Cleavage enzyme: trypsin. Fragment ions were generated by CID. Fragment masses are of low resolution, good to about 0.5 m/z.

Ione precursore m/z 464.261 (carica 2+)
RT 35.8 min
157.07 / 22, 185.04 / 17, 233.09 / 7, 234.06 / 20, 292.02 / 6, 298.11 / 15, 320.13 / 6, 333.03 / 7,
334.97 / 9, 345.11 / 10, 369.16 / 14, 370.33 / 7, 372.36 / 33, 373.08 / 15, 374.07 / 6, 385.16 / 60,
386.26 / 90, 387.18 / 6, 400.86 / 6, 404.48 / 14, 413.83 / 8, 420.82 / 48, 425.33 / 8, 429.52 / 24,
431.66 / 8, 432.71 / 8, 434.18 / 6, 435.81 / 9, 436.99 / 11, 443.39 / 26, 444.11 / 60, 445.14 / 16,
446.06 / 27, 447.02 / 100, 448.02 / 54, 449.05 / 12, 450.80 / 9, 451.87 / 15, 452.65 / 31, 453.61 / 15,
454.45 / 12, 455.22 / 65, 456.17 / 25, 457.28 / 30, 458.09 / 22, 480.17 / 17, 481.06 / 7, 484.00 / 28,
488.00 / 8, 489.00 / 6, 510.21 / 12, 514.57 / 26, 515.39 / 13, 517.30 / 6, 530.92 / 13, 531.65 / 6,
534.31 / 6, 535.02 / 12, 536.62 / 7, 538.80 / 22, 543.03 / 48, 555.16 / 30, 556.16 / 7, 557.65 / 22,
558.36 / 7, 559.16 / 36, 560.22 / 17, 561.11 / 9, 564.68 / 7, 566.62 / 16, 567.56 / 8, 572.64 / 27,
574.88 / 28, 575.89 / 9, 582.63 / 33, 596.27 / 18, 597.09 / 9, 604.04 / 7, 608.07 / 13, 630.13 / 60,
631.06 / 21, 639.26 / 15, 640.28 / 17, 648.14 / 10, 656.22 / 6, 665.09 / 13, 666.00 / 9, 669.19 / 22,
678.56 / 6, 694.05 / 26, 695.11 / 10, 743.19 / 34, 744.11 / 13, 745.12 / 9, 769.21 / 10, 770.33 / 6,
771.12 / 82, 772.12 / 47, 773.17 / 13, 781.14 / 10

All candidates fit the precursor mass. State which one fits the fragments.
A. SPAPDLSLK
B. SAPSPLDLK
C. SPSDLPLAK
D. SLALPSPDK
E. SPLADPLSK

E, sequence SPLADPLSK.

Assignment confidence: high, 99%
Matched peaks: 455.22 is parent-18^2+ | 630.13 is y6 | 444.11 is y4 | 420.82 is y8^2+ | 559.16 is y5 | 743.19 is y7 | 372.36 is y7^2+ | 484.00 is b5 | 631.06 is y6 isotope | 234.06 is y2 | 560.22 is y5 isotope | 185.04 is b2 | 445.14 is y4 isotope | 298.11 is b3 | 744.11 is y7 isotope | 781.14 is b8